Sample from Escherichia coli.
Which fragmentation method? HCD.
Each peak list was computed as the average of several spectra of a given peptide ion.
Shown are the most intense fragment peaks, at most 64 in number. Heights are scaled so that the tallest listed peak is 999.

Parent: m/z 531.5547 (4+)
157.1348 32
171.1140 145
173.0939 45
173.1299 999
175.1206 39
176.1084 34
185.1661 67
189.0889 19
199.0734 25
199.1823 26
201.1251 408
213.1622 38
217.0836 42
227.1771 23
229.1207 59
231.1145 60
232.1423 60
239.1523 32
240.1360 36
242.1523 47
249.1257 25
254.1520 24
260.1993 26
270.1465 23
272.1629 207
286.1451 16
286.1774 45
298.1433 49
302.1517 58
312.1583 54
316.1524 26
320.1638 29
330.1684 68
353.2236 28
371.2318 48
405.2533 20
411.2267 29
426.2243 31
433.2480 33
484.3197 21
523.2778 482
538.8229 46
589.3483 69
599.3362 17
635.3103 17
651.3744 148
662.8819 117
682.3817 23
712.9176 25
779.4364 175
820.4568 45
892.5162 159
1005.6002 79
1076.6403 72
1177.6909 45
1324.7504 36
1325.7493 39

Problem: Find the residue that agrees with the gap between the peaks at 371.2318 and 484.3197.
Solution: The observed gap, 113.0879, agrees with the residue mass of leucine or isoleucine (L/I), 113.0841.

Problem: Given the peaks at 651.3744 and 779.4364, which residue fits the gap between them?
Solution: The observed gap, 128.0620, agrees with the residue mass of glutamine (Q), 128.0586.

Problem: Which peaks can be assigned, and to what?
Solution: internal-AV (171.1140) | internal-TA (173.0939) | a2 (173.1299) | y1 (175.1206) | internal-VL-CO (185.1661) | internal-DT-CO (189.0889) | internal-DT-H2O (199.0734) | internal-LL-CO (199.1823) | b2 (201.1251) | internal-VL (213.1622) | internal-DT (217.0836) | internal-LL (227.1771) | internal-LD (229.1207) | internal-FT-H2O (231.1145) | y2 (232.1423) | internal-LQ (242.1523) | internal-FT (249.1257) | b3-H2O (254.1520) | b3 (272.1629) | internal-TAL (286.1774) | internal-DTV-H2O (298.1433) | internal-FTA-H2O (302.1517) | internal-LDT-H2O (312.1583) | internal-DTV (316.1524) | internal-FTA (320.1638) | internal-LDT (330.1684) | b4-H2O (353.2236) | b4 (371.2318) | y3 (426.2243) | internal-FTAL (433.2480) | b5 (484.3197) | y4 (523.2778) | y9(2+) (538.8229) | y10(2+) (589.3483) | y5 (651.3744) | y11(2+) (662.8819) | b7-H2O (682.3817) | y6 (779.4364) | y14(2+) (820.4568) | y7 (892.5162) | y8 (1005.6002) | y9 (1076.6403) | y10 (1177.6909) | y11 (1324.7504) | y11 M+1 (1325.7493)

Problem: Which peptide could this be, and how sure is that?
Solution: SLAVLDTVFTALLQKPH[Carbamidomethyl]GR
Est. probability: 99%

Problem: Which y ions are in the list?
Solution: y1, y2, y3, y4, y5, y6, y7, y8, y9, y10, y11 and y14.